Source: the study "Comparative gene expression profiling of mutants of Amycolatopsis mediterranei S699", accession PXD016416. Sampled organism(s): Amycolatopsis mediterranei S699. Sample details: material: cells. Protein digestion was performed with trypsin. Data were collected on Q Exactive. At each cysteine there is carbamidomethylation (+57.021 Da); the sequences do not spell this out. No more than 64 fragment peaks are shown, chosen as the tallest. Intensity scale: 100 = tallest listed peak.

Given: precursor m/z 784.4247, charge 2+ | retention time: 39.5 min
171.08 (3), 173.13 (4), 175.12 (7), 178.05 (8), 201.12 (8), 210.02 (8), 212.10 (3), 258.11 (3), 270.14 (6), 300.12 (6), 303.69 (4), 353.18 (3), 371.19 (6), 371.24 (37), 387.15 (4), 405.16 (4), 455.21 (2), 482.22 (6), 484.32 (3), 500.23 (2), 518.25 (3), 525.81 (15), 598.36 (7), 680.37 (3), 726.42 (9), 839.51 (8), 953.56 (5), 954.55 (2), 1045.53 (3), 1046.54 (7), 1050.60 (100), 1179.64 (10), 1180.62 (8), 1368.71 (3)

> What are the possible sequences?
{"LSSTEPNLQNIPVR": "99%"}

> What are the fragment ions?
- a2, 173.13
- y1, 175.12
- b2, 201.12
- PN internal, 212.10
- b3-H2O, 270.14
- b4-H2O, 371.19
- y3, 371.24
- SSTE internal, 405.16
- y4, 484.32
- b5-H2O, 500.23
- b5, 518.25
- y9 2+, 525.81
- y5, 598.36
- PNLQNI internal, 680.37
- y6, 726.42
- y7, 839.51
- y8, 953.56
- y9, 1050.60
- y10, 1179.64

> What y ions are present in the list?
y1, y3, y4, y5, y6, y7, y8, y9 and y10.

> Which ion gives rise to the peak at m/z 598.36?
The signal at m/z 598.36 corresponds to y5, namely the last 5 residues (NIPVR), charge 1+.

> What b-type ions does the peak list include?
b2 and b5.